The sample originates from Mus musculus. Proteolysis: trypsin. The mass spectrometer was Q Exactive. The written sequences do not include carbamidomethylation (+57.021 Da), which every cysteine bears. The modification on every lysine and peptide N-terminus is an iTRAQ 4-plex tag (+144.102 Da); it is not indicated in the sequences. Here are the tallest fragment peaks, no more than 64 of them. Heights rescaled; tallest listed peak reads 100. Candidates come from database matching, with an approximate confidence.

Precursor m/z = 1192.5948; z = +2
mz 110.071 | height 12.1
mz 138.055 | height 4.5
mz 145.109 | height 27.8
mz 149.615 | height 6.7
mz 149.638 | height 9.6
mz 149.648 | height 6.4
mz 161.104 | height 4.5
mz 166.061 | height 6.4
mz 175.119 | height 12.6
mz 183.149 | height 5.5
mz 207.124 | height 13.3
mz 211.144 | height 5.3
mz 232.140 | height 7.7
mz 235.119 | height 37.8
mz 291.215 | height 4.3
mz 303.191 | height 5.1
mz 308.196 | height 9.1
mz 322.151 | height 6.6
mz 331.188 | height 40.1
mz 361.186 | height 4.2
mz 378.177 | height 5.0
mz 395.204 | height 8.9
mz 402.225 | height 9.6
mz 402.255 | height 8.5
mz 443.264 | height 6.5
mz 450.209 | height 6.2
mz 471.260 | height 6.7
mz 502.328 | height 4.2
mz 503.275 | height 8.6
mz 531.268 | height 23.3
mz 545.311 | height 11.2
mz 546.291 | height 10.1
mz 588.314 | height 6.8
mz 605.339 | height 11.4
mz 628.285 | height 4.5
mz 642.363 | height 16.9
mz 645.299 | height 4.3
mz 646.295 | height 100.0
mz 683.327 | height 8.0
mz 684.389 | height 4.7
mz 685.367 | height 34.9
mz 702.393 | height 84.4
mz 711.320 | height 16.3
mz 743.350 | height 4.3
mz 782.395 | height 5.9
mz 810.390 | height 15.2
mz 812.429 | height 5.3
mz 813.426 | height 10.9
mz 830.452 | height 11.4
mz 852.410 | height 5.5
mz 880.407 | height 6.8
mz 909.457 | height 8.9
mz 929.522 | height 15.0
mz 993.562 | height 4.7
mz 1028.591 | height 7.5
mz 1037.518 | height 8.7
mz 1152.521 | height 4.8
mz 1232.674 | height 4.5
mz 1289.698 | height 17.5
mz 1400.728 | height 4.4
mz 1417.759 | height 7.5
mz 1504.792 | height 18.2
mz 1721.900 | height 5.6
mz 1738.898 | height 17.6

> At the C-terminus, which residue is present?
That is arginine (R).

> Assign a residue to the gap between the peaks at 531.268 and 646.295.
Observed difference: 115.027. Matching residue: aspartate (D). Residue mass: 115.027.

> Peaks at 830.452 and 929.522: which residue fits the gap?
They sit 99.070 apart, and that matches valine (V) (residue mass 99.068).

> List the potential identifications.
WAEDPHSQGGFVVQPPLYGR (confident, 99%)

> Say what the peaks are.
y1 175.119
y2 232.140
y3 395.204
y5 605.339
y6 702.393
y7 830.452
y8 929.522
y9 1028.591
y11 1232.674
y12 1289.698
y13 1417.759
y14 1504.792
y16 1738.898
b1 331.188
b2 402.225
b3 531.268
b4 646.295
b5 743.350
b6 880.407
b9 1152.521
y3-NH3 378.177
y5-NH3 588.314
y6-NH3 685.367
y7-NH3 813.426
y13-NH3 1400.728
y15-H2O^2 812.429
b4-H2O 628.285
a1 303.191
a3 503.275
a6 852.410
internal PL-CO 183.149
internal PH-CO 207.124
internal PL 211.144
internal PH 235.119
internal PPL 308.196
internal PHS 322.151
internal GGFV 361.186
internal PHSQ 450.209
internal PPLY 471.260
H immonium 110.071
cleaved tag 145.109

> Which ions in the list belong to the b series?
b1, b2, b3, b4, b5, b6 and b9.